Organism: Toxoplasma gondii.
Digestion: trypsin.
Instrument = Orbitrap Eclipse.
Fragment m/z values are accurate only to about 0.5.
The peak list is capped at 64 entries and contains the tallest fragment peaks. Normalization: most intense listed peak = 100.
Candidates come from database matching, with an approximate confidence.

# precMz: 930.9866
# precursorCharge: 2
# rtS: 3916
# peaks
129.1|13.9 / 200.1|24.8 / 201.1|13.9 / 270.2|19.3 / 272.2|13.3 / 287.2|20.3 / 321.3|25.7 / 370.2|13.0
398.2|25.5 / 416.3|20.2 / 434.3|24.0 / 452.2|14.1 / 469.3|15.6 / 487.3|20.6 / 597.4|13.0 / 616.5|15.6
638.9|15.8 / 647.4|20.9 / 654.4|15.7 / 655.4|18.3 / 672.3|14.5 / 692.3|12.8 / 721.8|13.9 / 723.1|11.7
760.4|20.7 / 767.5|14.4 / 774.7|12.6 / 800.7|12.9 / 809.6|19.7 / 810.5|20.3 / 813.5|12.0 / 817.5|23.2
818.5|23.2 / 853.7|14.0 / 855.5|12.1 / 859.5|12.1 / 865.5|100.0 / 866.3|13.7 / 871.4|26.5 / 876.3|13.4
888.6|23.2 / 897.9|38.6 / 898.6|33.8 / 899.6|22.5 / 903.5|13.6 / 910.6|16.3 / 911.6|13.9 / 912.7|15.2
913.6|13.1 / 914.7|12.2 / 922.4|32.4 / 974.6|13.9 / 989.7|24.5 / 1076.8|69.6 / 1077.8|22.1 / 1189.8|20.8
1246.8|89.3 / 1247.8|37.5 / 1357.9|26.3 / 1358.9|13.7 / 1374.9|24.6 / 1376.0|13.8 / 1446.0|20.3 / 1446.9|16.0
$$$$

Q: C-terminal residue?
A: The residue is lysine (K).

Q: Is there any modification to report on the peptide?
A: No, none to report.

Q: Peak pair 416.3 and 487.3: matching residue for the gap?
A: The residue matching the gap of 71.0 is alanine (A), residue mass 71.0.

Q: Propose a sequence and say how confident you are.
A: ESAQAQGLSTAGLNVLSSK (99%)

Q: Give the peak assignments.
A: y13 (1246.8); y11 (1076.8); y13 isotope (1247.8); p-H2O++ (922.4); y3 (321.3); b4-H2O (398.2); y14 (1374.9); y10 (989.7); y4 (434.3); y8 (817.5); y9 (888.6); y11 isotope (1077.8); y6 (647.4); y12 (1189.8); y7 (760.4); b5 (487.3); y15 (1446.0); b4 (416.3); b3-H2O (270.2); b7-NH3 (655.4); y15 isotope (1446.9); b7-H2O (654.4); b5-H2O (469.3); b7 (672.3); b8-H2O (767.5); y14 isotope (1376.0); b6-H2O (597.4); b9-NH3 (855.5)

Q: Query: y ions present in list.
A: y3, y4, y6, y7, y8, y9, y10, y11, y12, y13, y14 and y15.

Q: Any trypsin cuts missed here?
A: Missed cleavages: none.

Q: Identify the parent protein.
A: Uncharacterized protein (TGME49_314480, S8ER74), residues 808 to 826.

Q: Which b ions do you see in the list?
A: b4, b5 and b7.